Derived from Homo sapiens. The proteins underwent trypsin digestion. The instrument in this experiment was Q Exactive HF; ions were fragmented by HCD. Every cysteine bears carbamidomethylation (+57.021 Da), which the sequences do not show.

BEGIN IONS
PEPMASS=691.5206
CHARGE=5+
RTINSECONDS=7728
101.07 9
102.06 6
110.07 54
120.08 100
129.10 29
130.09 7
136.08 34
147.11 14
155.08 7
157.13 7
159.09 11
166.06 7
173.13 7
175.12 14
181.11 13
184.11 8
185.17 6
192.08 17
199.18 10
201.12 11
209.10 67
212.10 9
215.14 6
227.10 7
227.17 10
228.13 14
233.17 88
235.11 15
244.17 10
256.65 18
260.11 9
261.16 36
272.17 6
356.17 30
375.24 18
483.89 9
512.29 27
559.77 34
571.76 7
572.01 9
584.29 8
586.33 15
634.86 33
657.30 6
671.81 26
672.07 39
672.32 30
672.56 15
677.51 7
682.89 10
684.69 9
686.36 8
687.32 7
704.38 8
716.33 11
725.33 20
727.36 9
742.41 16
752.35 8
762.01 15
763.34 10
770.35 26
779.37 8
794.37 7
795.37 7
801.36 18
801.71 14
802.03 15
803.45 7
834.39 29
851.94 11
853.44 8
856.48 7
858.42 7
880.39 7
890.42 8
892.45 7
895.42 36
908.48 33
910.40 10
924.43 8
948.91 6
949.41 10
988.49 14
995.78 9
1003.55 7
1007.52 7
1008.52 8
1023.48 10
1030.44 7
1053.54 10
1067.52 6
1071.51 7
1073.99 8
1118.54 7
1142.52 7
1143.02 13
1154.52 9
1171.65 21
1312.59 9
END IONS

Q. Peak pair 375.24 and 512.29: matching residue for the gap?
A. For a gap of 137.05, the match is histidine (H), with residue mass 137.06.

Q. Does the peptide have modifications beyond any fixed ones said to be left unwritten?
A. No, none.

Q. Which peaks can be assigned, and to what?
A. 175.12 = y1, 375.24 = y3, 512.29 = y4, 256.65 = y4++, 1312.59 = y10, 725.33 = y11++, 483.89 = y11+++, 687.32 = y17+++, 1073.99 = y18++, 716.33 = y18+++, 1142.52 = y19++, 762.01 = y19+++, 895.42 = y23+++, 995.78 = y26+++, 209.10 = b2, 356.17 = b3, 584.29 = b5, 770.35 = b7, 924.43 = b9, 181.11 = a2, 110.07 = imm H, 120.08 = imm F, 136.08 = imm Y, 1143.02 = y19++ M+1

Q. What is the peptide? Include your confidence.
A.
#1 AHFLDADPGFVHSDGTISHHDMYDYLHLSR [0.99]

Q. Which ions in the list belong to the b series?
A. b2, b3, b5, b7 and b9.

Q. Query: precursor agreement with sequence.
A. Theory gives m/z 691.5199; the error is then +1.0 ppm.

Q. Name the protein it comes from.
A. Platelet-activating factor acetylhydrolase IB subunit alpha1 (PAFAH1B3, Q15102), residues 169 to 198.

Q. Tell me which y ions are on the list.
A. y1, y3, y4, y10, y11, y17, y18, y19, y23 and y26.